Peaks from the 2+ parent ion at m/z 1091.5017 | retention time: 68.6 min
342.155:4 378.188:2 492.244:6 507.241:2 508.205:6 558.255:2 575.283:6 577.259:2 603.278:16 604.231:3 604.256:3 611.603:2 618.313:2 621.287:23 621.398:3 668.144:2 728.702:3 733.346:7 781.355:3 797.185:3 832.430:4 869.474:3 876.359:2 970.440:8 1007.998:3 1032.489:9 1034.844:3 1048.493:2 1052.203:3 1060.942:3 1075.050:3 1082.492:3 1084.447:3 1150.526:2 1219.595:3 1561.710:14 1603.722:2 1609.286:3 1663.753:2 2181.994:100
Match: IENYTPDMSVAEVDNSIER (strong)
Modifications: none
Bond coverage: 6 of 18
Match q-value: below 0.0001
Marked peaks: 508.205 (internal-ENYT); 603.278 (b5-H2O); 604.256 (b5-NH3); 618.313 (y5); 621.287 (b5); 733.346 (y6); 781.355 (y14^2+); 832.430 (y7); 970.440 (y17^2+); 1032.489 (y9); 1082.492 (p-H2O^2+); 1150.526 (b10); 1561.710 (y14); 2181.994 (p)

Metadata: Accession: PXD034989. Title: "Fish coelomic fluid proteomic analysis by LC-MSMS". The peptides come from proteins digested with trypsin. The data come from timsTOF Pro.